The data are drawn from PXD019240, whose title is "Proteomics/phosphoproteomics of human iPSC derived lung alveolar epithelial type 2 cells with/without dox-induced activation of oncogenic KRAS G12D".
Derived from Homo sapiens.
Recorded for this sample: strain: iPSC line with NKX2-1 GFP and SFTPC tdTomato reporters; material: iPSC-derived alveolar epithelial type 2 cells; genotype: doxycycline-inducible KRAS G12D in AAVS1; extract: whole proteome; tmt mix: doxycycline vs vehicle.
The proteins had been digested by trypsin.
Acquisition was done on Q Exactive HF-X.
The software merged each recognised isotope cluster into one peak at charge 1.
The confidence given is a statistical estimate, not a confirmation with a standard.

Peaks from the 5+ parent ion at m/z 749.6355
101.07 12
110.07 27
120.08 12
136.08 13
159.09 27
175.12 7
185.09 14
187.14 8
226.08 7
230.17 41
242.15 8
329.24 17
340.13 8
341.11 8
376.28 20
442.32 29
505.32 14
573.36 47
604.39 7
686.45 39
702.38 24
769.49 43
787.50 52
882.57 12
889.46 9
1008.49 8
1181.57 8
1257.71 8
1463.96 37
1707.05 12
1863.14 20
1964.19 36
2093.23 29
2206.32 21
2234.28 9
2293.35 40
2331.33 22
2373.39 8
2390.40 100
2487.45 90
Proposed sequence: (+229.16)-VLMLTLQNDPPSLETGVQDK(+229.16)EMLK(+229.16)K(+229.16) (prob. 99%)
Monoisotopic mass: 3743.1388 Da
Precursor mass error: +0.6 ppm
Intensity explained: 77%
Bond coverage: 15 of 24
Observed mass: 3743.141 Da
Ions assigned: 2390.40 -> y15; 2487.45 -> y16; 787.50 -> b5; 573.36 -> b3; 769.49 -> b5-18; 230.17 -> tag ion; 2293.35 -> y14; 686.45 -> b4; 1463.96 -> y6; 1964.19 -> y11; 2093.23 -> y12; 442.32 -> b2; 2206.32 -> y13; 1863.14 -> y10; 376.28 -> y1; 329.24 -> b1; 185.09 -> internal-PS; 101.07 -> immonium Q; 1707.05 -> y8; 882.57 -> b6-18; 1257.71 -> b9; 242.15 -> internal-LQ; 2373.39 -> y15-17